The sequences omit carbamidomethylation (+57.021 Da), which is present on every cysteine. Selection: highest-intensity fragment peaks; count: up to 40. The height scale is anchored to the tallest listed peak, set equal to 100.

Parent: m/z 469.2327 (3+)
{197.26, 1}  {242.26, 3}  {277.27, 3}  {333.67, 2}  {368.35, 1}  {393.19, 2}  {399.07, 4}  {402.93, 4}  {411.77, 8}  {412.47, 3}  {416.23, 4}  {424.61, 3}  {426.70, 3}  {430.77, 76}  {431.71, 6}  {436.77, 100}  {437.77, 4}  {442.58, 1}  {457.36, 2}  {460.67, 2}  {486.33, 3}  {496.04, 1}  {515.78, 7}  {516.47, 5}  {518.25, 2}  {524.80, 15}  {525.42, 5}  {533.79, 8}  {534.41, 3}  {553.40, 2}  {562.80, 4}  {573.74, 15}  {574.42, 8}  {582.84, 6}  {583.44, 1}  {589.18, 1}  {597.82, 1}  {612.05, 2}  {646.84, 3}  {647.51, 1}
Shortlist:
1) IKEDSS[Phospho]LHLQR - moderate, 80%
2) IKEDS[Phospho]SLHLQR - very weak, 20%
Measured neutral mass: 1404.676 Da
Marked peaks (top candidate):
{197.26, 1} [n/a]  {242.26, 3} [b2]  {277.27, 3} [n/a]  {333.67, 2} [n/a]  {368.35, 1} [n/a]  {393.19, 2} [n/a]  {399.07, 4} [n/a]  {402.93, 4} [n/a]  {411.77, 8} [y7-H3PO4++]  {412.47, 3} [n/a]  {416.23, 4} [y3]  {424.61, 3} [n/a]  {426.70, 3} [n/a]  {430.77, 76} [n/a]  {431.71, 6} [n/a]  {436.77, 100} [parent-H3PO4+++]  {437.77, 4} [n/a]  {442.58, 1} [n/a]  {457.36, 2} [n/a]  {460.67, 2} [n/a]  {486.33, 3} [b4]  {496.04, 1} [n/a]  {515.78, 7} [n/a]  {516.47, 5} [n/a]  {518.25, 2} [n/a]  {524.80, 15} [n/a]  {525.42, 5} [n/a]  {533.79, 8} [y9-H3PO4++]  {534.41, 3} [n/a]  {553.40, 2} [n/a]  {562.80, 4} [n/a]  {573.74, 15} [y9-H2O++]  {574.42, 8} [n/a]  {582.84, 6} [y9++]  {583.44, 1} [n/a]  {589.18, 1} [n/a]  {597.82, 1} [n/a]  {612.05, 2} [n/a]  {646.84, 3} [y10++]  {647.51, 1} [n/a]

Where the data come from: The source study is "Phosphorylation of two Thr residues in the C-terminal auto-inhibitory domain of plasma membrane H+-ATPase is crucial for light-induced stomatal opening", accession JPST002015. Organism of origin: Arabidopsis thaliana. The sample: material: guard cell protoplasts; extract: phosphopeptides (HAMMOC enrichment). Cleavage enzyme: trypsin. Measurements were performed with LTQ Orbitrap as the instrument. Fragments were measured at unit resolution, so match them within 0.5 m/z.